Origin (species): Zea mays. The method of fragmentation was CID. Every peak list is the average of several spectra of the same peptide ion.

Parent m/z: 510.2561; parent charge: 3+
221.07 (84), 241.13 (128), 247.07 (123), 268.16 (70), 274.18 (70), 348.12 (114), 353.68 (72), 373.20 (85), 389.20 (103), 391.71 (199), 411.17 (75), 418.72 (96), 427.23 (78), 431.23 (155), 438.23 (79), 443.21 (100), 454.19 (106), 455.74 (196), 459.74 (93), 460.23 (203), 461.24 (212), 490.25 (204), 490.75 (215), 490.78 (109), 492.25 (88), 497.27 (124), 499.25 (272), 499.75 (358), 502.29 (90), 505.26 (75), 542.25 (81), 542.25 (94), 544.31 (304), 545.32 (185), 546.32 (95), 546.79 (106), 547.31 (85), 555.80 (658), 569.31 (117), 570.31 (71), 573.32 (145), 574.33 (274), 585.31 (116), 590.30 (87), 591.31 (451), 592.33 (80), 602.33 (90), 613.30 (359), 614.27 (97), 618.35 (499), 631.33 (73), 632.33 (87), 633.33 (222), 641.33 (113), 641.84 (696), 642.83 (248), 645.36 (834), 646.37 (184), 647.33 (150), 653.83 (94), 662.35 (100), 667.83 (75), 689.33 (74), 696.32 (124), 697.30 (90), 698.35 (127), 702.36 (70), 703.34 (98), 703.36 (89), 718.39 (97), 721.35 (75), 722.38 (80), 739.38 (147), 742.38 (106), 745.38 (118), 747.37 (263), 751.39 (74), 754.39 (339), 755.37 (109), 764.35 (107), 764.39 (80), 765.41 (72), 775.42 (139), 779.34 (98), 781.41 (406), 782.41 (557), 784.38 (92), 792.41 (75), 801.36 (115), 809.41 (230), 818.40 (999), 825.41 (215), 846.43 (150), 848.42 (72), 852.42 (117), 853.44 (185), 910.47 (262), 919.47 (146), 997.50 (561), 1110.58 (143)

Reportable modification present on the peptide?
No reportable modification.

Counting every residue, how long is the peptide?
Peptide length = 15 residues.

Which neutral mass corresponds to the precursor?
M = (m/z − 1.00728) × 3 = 1527.746 Da.

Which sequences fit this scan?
{"DMTALSGAHTIGQAR": 0.99}

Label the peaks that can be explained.
* 247.07 = b2
* 348.12 = b3
* 373.20 = TALS internal
* 391.71 = y7++
* 418.72 = y8-NH3++
* 427.23 = y8++
* 431.23 = y4
* 455.74 = y9++
* 490.25 = y10-H2O++
* 490.75 = y10-NH3++
* 499.25 = y10++
* 544.31 = y5
* 545.32 = y5 isotope
* 546.32 = y5 2nd isotope
* 546.79 = y11-H2O++
* 555.80 = y11++
* 591.31 = y12++
* 633.33 = y13-NH3++
* 641.84 = y13++
* 645.36 = y6
* 698.35 = y14-H2O++
* 782.41 = y7
* 853.44 = y8
* 910.47 = y9
* 997.50 = y10
* 1110.58 = y11